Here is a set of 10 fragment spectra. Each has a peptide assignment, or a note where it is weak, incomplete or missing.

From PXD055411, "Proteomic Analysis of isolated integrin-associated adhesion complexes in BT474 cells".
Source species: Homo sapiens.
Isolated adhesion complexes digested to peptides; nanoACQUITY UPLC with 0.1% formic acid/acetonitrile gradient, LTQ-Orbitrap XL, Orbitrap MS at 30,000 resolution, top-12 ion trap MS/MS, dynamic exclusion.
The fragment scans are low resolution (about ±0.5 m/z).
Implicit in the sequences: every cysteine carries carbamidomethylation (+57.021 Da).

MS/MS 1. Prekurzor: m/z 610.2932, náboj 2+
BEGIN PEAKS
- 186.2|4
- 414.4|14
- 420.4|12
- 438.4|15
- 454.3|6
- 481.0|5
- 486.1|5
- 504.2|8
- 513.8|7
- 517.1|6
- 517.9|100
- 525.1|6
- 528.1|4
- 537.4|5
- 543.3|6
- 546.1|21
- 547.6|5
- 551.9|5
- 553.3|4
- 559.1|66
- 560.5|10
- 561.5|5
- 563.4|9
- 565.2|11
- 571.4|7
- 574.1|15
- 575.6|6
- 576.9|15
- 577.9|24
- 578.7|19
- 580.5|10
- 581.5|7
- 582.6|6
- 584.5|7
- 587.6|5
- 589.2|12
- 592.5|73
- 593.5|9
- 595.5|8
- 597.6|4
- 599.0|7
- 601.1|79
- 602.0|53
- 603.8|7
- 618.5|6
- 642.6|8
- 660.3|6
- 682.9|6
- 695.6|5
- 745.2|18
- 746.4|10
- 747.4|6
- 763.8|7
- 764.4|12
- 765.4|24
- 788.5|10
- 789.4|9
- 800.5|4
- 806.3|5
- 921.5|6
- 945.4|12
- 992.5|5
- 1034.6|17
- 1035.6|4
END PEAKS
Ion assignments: 414.4 is y(4), 618.5 is y(6), 765.4 is y(7), 921.5 is y(9), 1034.6 is y(10), 517.9 is y(10) 2+, 186.2 is b(2), 806.3 is b(8), 543.3 is y(5)-H2O, 438.4 is b(5)-NH3, 788.5 is b(8)-H2O, 601.1 is parent-H2O 2+, 1035.6 is y(10) iso1
Peptide: GQP(ox)GVM(ox)GFPGPK(ox) (confidence 99%)
Mods: oxidation on P3, oxidation on M6 and oxidation on K12; Chemical formula: C53H82N14O17S

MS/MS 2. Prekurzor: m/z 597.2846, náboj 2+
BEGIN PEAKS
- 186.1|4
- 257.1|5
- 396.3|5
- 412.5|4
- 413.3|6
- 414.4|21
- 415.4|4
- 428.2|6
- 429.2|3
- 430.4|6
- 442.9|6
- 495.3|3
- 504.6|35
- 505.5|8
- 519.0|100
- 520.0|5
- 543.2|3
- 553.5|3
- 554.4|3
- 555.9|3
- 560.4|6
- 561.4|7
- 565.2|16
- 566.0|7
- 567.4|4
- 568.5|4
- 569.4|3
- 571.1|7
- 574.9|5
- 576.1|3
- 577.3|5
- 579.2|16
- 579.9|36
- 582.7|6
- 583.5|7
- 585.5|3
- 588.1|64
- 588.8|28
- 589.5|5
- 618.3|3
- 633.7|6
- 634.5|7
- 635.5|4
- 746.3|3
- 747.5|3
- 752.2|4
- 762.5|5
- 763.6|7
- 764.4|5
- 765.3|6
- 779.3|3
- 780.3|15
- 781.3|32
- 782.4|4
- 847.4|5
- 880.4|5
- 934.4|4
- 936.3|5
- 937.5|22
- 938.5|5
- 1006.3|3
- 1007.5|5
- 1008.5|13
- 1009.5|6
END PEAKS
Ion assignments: 430.4 is y(4), 577.3 is y(5), 634.5 is y(6), 781.3 is y(7), 937.5 is y(9), 1008.5 is y(10), 504.6 is y(10) 2+, 257.1 is b(3), 934.4 is b(10), 396.3 is b(5)-NH3, 543.2 is b(6)-NH3, 747.5 is b(8)-NH3, 588.1 is parent-H2O 2+, 782.4 is y(7) iso1, 938.5 is y(9) iso1, 1009.5 is y(10) iso1
Peptide: GQAGVM(ox)GFP(ox)GPK(ox) (confidence 80%); GQAGVM(ox)GFPGP(ox)K(ox) (confidence 20%)
The fragments leave the site open.
Source protein: Collagen alpha-1(I) chain (COL1A1, P02452); Protein positions: 575-586

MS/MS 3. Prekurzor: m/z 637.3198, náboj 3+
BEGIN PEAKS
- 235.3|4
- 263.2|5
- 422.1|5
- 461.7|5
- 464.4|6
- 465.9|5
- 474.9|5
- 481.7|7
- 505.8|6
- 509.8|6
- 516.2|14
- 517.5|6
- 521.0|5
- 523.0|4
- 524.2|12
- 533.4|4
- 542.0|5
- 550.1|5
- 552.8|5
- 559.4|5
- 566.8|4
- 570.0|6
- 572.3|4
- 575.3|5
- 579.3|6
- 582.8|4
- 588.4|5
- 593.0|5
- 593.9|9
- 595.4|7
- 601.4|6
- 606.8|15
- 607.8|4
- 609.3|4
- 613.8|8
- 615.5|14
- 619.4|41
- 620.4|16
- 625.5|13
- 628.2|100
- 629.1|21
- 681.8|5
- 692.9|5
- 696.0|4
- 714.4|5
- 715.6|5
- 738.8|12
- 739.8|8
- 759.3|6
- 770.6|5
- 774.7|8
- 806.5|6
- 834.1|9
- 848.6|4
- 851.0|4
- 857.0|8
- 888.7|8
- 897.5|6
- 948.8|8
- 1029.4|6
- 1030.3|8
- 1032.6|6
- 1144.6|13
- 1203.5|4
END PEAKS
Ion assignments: no assignments
Peptide: none found

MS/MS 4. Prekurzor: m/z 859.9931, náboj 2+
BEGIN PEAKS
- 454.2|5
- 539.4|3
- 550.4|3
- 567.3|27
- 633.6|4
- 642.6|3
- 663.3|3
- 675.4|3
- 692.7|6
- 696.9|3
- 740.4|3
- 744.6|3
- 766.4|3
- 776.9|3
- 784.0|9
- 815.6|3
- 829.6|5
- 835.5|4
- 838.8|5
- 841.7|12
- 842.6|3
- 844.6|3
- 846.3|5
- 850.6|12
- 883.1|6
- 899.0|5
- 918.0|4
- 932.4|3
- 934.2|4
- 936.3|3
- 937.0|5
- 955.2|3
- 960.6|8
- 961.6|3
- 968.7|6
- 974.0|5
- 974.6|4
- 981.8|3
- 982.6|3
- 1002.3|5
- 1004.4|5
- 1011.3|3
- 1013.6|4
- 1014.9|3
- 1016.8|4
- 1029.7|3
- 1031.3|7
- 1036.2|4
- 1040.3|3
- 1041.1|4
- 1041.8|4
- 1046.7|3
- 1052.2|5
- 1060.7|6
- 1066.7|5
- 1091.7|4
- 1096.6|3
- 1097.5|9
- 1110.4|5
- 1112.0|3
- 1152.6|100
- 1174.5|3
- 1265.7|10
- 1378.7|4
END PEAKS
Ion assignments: no assignments
Peptide: unassigned

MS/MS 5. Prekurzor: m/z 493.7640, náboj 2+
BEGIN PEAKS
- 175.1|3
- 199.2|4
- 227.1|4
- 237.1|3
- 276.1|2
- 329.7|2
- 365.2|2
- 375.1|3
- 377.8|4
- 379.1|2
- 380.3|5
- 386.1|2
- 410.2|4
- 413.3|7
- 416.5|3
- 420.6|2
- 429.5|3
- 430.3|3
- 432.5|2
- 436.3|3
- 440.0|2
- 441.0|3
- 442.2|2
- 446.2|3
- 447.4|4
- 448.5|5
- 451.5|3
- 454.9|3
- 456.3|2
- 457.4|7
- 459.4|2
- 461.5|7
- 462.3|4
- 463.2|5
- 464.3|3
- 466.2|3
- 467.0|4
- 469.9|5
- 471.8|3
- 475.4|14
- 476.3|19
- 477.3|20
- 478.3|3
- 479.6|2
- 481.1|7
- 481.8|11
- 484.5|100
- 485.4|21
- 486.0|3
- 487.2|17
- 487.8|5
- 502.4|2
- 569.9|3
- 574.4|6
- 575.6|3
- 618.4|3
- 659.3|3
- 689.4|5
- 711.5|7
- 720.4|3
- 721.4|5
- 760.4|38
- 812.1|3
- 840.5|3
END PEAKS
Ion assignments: no assignments
Peptide: no peptide assigned

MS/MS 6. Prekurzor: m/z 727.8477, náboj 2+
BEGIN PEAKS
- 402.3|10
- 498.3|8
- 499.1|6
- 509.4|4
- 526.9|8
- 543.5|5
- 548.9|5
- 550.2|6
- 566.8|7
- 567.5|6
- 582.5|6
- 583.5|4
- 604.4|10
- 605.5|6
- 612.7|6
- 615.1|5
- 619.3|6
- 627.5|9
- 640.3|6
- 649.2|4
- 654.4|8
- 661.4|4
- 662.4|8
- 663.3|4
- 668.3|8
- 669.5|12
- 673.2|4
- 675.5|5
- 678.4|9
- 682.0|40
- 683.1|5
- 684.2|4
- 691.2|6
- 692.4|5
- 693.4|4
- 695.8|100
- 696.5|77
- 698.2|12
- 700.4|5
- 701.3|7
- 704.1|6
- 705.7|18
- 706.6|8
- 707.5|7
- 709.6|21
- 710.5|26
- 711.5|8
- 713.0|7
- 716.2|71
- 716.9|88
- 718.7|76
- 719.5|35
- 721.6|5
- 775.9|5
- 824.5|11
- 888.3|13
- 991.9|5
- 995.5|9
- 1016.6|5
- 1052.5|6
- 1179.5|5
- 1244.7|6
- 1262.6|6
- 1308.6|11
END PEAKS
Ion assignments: no assignments
Peptide: no reliable match

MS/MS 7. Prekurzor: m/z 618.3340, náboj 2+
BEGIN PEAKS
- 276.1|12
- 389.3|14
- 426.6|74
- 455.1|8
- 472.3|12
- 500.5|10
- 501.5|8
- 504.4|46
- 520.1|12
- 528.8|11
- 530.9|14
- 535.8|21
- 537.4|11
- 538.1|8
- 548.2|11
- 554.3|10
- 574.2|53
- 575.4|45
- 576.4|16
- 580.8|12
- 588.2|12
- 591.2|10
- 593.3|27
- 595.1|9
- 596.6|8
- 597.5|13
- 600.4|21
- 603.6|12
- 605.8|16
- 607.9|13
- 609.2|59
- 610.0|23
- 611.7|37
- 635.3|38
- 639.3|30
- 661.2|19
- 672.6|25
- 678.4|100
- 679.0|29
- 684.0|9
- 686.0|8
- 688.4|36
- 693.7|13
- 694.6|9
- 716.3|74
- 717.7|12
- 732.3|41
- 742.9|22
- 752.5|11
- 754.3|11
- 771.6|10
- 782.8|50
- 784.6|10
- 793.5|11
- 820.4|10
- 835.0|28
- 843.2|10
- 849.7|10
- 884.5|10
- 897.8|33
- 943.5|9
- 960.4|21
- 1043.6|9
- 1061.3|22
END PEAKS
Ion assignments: 276.1 is y(2), 389.3 is y(3), 504.4 is y(4), 688.4 is y(6), 548.2 is b(5), 661.2 is b(6), 732.3 is b(7), 960.4 is b(9), 1043.6 is b(10)-H2O, 609.2 is parent-H2O 2+
Peptide: SFEALLADLTR (confidence 85%); SSTPTTIFP(ox)IR (confidence 10%)
Another sequence also explains some of the peaks.
Mods: none; Chemical formula: C55H90N14O18

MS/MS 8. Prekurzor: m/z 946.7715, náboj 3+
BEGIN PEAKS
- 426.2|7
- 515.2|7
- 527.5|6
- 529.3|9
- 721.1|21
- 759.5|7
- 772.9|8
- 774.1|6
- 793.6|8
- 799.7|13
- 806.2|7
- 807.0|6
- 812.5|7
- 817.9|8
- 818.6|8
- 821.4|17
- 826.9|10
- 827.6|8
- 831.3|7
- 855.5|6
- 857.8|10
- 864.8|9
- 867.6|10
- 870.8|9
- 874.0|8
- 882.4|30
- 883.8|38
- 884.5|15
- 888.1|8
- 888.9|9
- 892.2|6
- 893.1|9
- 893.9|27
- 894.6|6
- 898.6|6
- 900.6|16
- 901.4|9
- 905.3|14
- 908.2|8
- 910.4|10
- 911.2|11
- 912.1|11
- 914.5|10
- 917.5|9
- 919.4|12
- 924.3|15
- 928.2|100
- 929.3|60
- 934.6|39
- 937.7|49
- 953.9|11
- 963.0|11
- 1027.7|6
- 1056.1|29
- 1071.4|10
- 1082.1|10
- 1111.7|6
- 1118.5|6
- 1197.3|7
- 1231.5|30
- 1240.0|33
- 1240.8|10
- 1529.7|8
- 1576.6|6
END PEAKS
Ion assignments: no assignments
Peptide: no confident match

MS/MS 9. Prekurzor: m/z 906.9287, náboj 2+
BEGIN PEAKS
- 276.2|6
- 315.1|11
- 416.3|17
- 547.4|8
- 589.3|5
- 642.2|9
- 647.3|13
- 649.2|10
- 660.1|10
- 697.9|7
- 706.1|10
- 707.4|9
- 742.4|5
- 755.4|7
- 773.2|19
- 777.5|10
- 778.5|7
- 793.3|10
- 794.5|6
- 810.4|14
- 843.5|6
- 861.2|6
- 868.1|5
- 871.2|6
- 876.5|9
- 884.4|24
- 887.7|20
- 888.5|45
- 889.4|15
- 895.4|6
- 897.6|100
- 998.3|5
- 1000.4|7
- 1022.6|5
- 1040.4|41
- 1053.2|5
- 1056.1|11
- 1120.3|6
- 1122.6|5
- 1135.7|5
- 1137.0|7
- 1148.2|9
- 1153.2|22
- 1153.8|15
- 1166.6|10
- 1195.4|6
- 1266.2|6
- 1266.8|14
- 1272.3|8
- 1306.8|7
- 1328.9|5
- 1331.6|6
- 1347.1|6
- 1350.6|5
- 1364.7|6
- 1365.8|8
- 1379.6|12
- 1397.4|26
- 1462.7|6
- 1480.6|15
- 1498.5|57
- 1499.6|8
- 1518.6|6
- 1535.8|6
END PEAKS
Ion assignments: 315.1 is y(3), 416.3 is y(4), 647.3 is y(6), 810.4 is y(7), 1040.4 is y(9), 1266.8 is y(11), 660.1 is b(6), 773.2 is b(7), 1166.6 is b(10), 1397.4 is b(12), 1498.5 is b(13), 793.3 is y(7)-NH3, 1135.7 is y(10)-H2O, 642.2 is b(6)-H2O, 755.4 is b(7)-H2O, 884.4 is b(8)-H2O, 1379.6 is b(12)-H2O, 1480.6 is b(13)-H2O, 897.6 is parent-H2O 2+, 794.5 is y(7)-NH3 iso1, 1499.6 is b(13) iso1
Peptide: SCDLALLETYCATPAK (confidence 90%)
Mods: only the fixed ones; Chemical formula: C77H125N19O27S2

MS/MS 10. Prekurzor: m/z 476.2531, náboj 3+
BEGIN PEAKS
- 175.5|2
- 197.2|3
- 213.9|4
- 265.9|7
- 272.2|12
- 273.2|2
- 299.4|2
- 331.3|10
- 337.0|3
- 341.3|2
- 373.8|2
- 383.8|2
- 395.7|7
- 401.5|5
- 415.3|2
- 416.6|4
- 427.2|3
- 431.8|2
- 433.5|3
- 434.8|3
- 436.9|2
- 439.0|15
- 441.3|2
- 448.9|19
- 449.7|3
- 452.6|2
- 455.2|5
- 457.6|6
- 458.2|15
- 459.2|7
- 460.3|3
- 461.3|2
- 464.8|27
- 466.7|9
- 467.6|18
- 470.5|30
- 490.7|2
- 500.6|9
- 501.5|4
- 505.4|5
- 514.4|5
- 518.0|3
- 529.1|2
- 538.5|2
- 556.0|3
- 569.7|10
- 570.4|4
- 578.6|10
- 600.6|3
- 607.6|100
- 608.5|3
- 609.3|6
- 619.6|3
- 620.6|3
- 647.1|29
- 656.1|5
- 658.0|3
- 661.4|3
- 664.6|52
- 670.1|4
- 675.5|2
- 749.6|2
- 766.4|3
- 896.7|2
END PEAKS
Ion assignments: 272.2 is y(2), 514.4 is y(4), 661.4 is y(5), 331.3 is y(5) 2+, 500.6 is y(8) 2+, 607.6 is y(10) 2+, 664.6 is y(11) 2+, 766.4 is b(7), 578.6 is b(10) 2+, 470.5 is parent-H2O 3+
Peptide: VNGRPLEM(ox)IEPR (confidence 99%)
Mods: oxidation on M8; Chemical formula: C60H103N19O19S; Source protein: Small ribosomal subunit protein uS9 (RPS16, P62249); Protein positions: 34-45